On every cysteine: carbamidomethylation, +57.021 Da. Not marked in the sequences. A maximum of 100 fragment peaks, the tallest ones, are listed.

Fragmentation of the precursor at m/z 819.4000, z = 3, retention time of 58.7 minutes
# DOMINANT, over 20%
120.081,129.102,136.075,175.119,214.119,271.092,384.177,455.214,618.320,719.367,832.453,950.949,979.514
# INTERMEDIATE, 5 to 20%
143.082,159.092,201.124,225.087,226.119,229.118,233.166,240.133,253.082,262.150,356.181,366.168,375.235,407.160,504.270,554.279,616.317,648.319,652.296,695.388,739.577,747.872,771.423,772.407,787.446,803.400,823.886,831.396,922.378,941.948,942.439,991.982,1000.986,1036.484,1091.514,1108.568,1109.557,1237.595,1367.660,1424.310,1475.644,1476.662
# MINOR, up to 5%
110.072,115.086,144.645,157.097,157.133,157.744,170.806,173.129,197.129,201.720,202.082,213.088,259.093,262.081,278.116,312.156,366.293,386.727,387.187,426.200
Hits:
#1 [Acetyl]-ETLAVNYEKEEEFLTNELSR [near certain]
Mods: acetylation on the N-terminus; Chemical formula: C107H166N26O40; Calculated monoisotopic mass: 2455.1755 Da; Bond coverage: 12 of 19; From protein: Coiled-coil domain-containing protein 6 (CCDC6, Q16204); Residues: 128-147; Species: Homo sapiens; Measured neutral mass: 2455.178 Da; Order not shown by the fragments: E1-V5, N6-E8, K9-E10
Explained peaks:
175.119	y1
262.150	y2
375.235	y3
504.270	y4
618.320	y5
719.367	y6
832.453	y7
979.514	y8
1108.568	y9
1237.595	y10
747.872	y12++
950.949	y15++
803.400	y13-H2O++
941.948	y15-H2O++
942.439	y15-NH3++
991.982	y16-NH3++
173.129	internal-LS-CO
201.124	internal-LS
214.119	internal-VN
259.093	internal-EE
278.116	internal-NY
387.187	internal-EKE
120.081	immonium F
136.075	immonium Y

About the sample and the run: Species sampled: Homo sapiens. The proteins underwent trypsin digestion. Fragmented using HCD.